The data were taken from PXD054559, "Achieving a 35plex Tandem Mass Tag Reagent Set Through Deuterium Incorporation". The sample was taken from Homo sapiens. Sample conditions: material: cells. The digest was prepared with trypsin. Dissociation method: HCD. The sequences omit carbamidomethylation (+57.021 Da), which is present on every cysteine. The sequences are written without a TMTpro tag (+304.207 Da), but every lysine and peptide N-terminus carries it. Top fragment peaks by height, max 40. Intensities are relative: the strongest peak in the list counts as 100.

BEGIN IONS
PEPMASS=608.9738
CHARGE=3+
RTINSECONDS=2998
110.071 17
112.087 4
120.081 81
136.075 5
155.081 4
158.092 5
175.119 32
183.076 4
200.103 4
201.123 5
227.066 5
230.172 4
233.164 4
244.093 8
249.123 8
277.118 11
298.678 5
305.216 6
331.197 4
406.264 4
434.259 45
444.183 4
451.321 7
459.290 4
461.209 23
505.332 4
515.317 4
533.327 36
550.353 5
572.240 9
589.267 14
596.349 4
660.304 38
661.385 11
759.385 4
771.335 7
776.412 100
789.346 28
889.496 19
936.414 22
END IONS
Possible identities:
- EVQDLFEAQGNDR, probability 0.99
Elemental formula: C71[13C]7H122N20[15N]2O28
Precursor mass error: +1.2 ppm
Matched intensity: 87%
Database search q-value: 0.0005
Protein match: Protein unc-45 homolog A (UNC45A, Q9H3U1)
Residues: 807-819
Measured neutral mass: 1823.900 Da
Peak identities:
175.119 → y1
461.209 → y4
589.267 → y5
660.304 → y6
789.346 → y7
936.414 → y8
434.259 → b1
533.327 → b2
661.385 → b3
776.412 → b4
889.496 → b5
158.092 → y1-NH3
444.183 → y4-NH3
572.240 → y5-NH3
771.335 → y7-H2O
515.317 → b2-H2O
759.385 → b4-NH3
406.264 → a1
505.332 → a2
200.103 → int. AQ
244.093 → int. QD
249.123 → int. FE-CO
277.118 → int. FE
112.087 → immonium R-NH3
120.081 → immonium F
305.216 → cleaved tag